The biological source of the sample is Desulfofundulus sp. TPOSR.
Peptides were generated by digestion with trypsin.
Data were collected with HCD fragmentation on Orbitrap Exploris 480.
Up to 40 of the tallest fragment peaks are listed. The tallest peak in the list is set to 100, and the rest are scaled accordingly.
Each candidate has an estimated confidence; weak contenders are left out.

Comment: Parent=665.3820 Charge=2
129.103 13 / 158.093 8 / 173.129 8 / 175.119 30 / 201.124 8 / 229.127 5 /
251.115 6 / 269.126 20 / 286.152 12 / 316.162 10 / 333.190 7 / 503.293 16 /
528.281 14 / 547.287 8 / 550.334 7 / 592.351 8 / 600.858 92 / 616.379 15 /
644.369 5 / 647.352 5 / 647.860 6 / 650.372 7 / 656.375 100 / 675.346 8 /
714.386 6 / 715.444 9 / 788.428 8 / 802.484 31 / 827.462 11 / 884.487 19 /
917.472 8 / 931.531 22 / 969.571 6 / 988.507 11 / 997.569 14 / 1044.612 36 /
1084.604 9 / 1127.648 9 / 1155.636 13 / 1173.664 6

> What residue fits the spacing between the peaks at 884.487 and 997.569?
Between the peaks lies a gap of 113.082, matching leucine or isoleucine (L/I), for which the residue mass is 113.084.

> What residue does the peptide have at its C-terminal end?
Arginine, R.

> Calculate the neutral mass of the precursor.
By the relation M = (m/z − 1.00728) × 2, M is 1328.749 Da.

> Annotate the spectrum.
mz,ion
175.119,y1
333.190,y3
503.293,y5
616.379,y6
715.444,y7
802.484,y8
931.531,y9
1044.612,y10
600.858,y11^2
286.152,b2
528.281,b4
714.386,b6
827.462,b7
884.487,b8
997.569,b9
1084.604,b10
1155.636,b11
158.093,y1-NH3
229.127,y2-NH3
316.162,y3-NH3
592.351,y11-NH3^2
269.126,b2-NH3
969.571,a9
1127.648,a11
656.375,precursor-H2O^2
173.129,int. IS-CO
201.124,int. IS

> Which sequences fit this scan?
ERIESVLGISAR [0.99]
Likely interfering peptide: EVLAEIQGSEVR (2+), giving y5 547.287, y6 675.346, y7 788.428, y8 917.472, y9 988.507